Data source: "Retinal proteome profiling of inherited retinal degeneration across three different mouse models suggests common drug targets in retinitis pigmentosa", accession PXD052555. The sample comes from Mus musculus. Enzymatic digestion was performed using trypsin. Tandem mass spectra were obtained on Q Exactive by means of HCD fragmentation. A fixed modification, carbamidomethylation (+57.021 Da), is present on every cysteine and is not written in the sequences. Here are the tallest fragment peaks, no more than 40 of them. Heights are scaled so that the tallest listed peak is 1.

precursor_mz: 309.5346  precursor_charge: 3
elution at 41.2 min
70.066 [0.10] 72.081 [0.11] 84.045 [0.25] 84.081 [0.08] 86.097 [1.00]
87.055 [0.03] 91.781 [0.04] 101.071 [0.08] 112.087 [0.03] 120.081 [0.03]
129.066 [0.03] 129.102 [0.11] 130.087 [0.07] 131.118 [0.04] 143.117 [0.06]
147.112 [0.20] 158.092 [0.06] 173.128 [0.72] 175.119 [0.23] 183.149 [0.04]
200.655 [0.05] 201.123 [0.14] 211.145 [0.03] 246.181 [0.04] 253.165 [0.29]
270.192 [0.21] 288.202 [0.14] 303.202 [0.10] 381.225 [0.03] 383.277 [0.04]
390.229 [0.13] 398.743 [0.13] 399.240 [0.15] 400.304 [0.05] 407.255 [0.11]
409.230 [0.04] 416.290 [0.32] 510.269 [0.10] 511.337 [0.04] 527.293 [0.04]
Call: LRLQQLR, secure
PTMs: none | Elemental formula: C40H75N15O10 | Monoisotopic mass: 925.5821 Da | Error: -0.2 ppm | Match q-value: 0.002 | Order not fixed by the main ion series: none
Peaks accounted for:
70.066 [0.10](none) 72.081 [0.11](none) 84.045 [0.25](imm Q-NH3) 84.081 [0.08](none) 86.097 [1.00](imm L/I)
87.055 [0.03](none) 91.781 [0.04](none) 101.071 [0.08](imm Q) 112.087 [0.03](imm R-NH3) 120.081 [0.03](none)
129.066 [0.03](none) 129.102 [0.11](none) 130.087 [0.07](none) 131.118 [0.04](none) 143.117 [0.06](none)
147.112 [0.20](none) 158.092 [0.06](y1-NH3) 173.128 [0.72](none) 175.119 [0.23](y1) 183.149 [0.04](none)
200.655 [0.05](none) 201.123 [0.14](none) 211.145 [0.03](none) 246.181 [0.04](none) 253.165 [0.29](b2-NH3)
270.192 [0.21](b2) 288.202 [0.14](y2) 303.202 [0.10](none) 381.225 [0.03](none) 383.277 [0.04](b3)
390.229 [0.13](none) 398.743 [0.13](y6-NH3^2) 399.240 [0.15](y3-NH3) 400.304 [0.05](none) 407.255 [0.11](y6^2)
409.230 [0.04](none) 416.290 [0.32](none) 510.269 [0.10](none) 511.337 [0.04](b4) 527.293 [0.04](y4-NH3)